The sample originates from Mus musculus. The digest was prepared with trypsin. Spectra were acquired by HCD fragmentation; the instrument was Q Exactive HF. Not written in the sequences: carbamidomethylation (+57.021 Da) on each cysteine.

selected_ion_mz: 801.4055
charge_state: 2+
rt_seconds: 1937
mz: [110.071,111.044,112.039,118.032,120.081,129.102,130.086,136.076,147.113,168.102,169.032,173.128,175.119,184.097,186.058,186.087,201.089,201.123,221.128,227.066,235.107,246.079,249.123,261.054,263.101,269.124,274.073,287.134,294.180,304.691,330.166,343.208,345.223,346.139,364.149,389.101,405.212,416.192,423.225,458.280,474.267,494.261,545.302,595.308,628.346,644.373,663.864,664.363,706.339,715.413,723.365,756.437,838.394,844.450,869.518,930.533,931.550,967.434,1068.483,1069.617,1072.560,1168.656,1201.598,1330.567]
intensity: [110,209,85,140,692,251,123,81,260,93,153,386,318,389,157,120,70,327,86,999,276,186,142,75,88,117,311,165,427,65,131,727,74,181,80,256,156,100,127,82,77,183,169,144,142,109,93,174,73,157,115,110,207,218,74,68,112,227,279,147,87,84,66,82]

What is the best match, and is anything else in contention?
1. SLEAEK[Succinyl]EAVAEAVR: 99%

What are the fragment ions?
173.13	a2
201.12	b2
175.12	y1
844.45	y8
545.30	y5
715.41	y7
330.17	b3
644.37	y6
1072.56	y9
474.27	y4
345.22	y3
1201.60	y10

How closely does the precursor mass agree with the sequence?
Theory gives m/z 801.4045; the error is then +1.3 ppm.